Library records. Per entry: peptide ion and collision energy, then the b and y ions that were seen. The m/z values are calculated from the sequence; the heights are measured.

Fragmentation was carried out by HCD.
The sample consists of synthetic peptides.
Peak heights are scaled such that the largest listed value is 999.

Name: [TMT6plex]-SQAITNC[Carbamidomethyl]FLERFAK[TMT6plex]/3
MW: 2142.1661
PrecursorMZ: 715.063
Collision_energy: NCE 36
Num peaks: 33
317.202 230 b1
375.745 300 y4(2+)
376.276 410 y1
440.266 30 y5(2+)
445.261 240 b2
447.313 250 y2
496.808 50 y6(2+)
516.298 370 b3
594.381 400 y3
629.382 999 b4
650.358 50 y8(2+)
707.379 70 y9(2+)
730.430 170 b5
750.482 50 y4
757.903 200 y10(2+)
775.403 110 b11(2+)
814.445 210 y11(2+)
844.473 180 b6
848.938 40 b12(2+)
849.964 300 y12(2+)
879.525 30 y5
884.456 70 b13(2+)
913.993 270 y13(2+)
1004.503 170 b7
1139.677 80 y7
1151.572 160 b8
1264.656 60 b9
1299.708 40 y8
1393.698 80 b10
1413.751 50 y9
1514.799 100 y10
1627.883 30 y11
1698.920 30 y12

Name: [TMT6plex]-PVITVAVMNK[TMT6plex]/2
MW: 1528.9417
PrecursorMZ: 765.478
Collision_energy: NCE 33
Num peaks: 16
376.276 999 y1
426.291 939 b2
490.319 539 y2
539.375 709 b3
621.359 579 y3
640.423 529 b4
720.428 440 y4
739.492 509 b5
791.465 719 y5
810.529 559 b6
890.533 799 y6
909.597 509 b7
991.581 789 y7
1040.638 180 b8
1104.665 420 y8
1203.733 120 y9

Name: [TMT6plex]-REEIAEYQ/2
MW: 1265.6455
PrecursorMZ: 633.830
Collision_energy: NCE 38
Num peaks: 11
147.076 639 y1
310.140 290 y2
379.224 60 b4(2+)
386.271 100 b1
414.742 280 b5(2+)
479.264 999 b6(2+)
560.795 300 b7(2+)
644.357 110 b3
757.441 90 b4
828.478 150 b5
957.520 410 b6

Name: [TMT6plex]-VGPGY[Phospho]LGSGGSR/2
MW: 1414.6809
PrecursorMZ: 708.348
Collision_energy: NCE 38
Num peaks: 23
175.119 330 y1
262.151 100 y2
319.172 130 y3
329.239 999 b1
376.194 180 y4
386.260 539 b2
463.226 110 y5
483.313 20 b3
515.721 50 y10(2+)
520.247 150 y6
540.334 100 b4
544.232 30 y11(2+)
633.331 90 y7
783.364 160 b5
876.361 20 y8
896.448 90 b6
933.383 50 y9
953.469 70 b7
1030.435 190 y10
1040.502 20 b8
1087.457 380 y11
1154.544 30 b10
1241.577 80 b11

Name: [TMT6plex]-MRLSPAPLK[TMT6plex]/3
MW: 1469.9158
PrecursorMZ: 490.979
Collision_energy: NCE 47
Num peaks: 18
259.160 450 b2(2+)
293.710 90 y3(2+)
315.702 30 b3(2+)
359.218 140 b4(2+)
361.211 230 b1
376.276 999 y1
407.744 90 b5(2+)
443.263 120 b6(2+)
489.360 589 y2
491.789 60 b7(2+)
517.312 140 b2
586.413 679 y3
630.396 40 b3
657.450 110 y4
717.428 60 b4
754.502 60 y5
814.481 50 b5
885.518 90 b6

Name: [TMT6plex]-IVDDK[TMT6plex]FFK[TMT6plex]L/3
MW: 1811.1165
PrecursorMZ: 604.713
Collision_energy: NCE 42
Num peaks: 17
343.254 999 b1
442.323 330 b2
489.360 410 y2
515.321 140 b5(2+)
557.350 699 b3
570.881 659 y5(2+)
588.855 120 b6(2+)
628.394 340 y6(2+)
636.428 310 y3
662.389 90 b7(2+)
672.377 639 b4
685.908 120 y7(2+)
735.442 290 y8(2+)
783.497 190 y4
1323.771 20 b7
1370.808 50 y7
1469.877 20 y8

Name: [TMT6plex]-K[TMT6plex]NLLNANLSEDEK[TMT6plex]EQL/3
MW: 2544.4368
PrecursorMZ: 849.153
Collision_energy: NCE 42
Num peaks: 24
132.102 20 y1
294.218 90 b1(2+)
351.239 549 b2(2+)
407.781 699 b3(2+)
464.323 500 b4(2+)
521.345 999 b5(2+)
556.863 290 b6(2+)
587.428 130 b1
613.885 370 b7(2+)
670.427 30 b8(2+)
701.471 180 b2
713.943 10 b9(2+)
746.461 100 y4
814.555 100 b3
835.978 10 b11(2+)
875.504 80 y5
927.639 70 b4
990.531 50 y6
1041.682 90 b5
1112.719 20 b6
1119.573 30 y7
1206.605 70 y8
1226.762 40 b7
1319.689 10 y9